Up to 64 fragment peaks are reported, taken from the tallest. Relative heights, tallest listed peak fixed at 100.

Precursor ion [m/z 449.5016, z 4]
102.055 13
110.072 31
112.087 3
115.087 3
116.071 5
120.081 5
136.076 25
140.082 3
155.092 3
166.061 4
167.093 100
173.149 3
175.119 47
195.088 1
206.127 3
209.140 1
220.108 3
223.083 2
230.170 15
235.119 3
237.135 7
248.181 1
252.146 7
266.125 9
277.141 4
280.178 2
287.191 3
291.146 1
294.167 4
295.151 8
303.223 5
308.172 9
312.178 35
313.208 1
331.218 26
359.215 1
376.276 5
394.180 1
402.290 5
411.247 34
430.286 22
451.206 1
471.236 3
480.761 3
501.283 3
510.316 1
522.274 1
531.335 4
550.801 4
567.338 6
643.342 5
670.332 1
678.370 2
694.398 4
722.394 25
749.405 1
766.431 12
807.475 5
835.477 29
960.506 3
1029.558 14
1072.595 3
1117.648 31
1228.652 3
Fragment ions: 175.119 = y1 +R | 312.178 = y2 +H | 411.247 = y3 +V | 206.127 = y3++ | 510.316 = y4 +V | 567.338 = y5 +G | 766.431 = y7 +AQ | 960.506 = y8 +H[+57.0215] | 480.761 = y8++ | 331.218 = b1 +[+229.1629]-T | 430.286 = b2 +V | 722.394 = b4 +EY | 835.477 = b5 +L | 1029.558 = b6 +H[+57.0215] | 550.801 = b7++ +A | 1228.652 = b8 +Q | 643.342 = b9++ +G | 294.167 = y2-H2O | 295.151 = y2-NH3 | 678.370 = y6-NH3 | 749.405 = y7-NH3 | 303.223 = a1 | 402.290 = a2 | 531.335 = a3 | 694.398 = a4 | 209.140 = internal-VH-CO | 237.135 = internal-VH | 266.125 = internal-H[+57.0215]A | 280.178 = internal-LH[+57.0215]-CO | 308.172 = internal-LH[+57.0215] | 451.206 = internal-H[+57.0215]AQG | 471.236 = internal-YLH[+57.0215] | 102.055 = immonium E | 110.072 = immonium H | 112.087 = immonium R-NH3 | 136.076 = immonium Y | 230.170 = tag ion
Candidate: [+229.1629]-TVEYLH[+57.0215]AQGVVHR 90%
Monoisotopic mass: 1793.9740 Da
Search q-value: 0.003
Protein: Ribosomal protein S6 kinase alpha-3 (RPS6KA3, P51812)
Protein positions: 526-538
Organism: Homo sapiens
Observed mass: 1793.977 Da

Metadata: Organism of origin: Homo sapiens. Protease used: trypsin.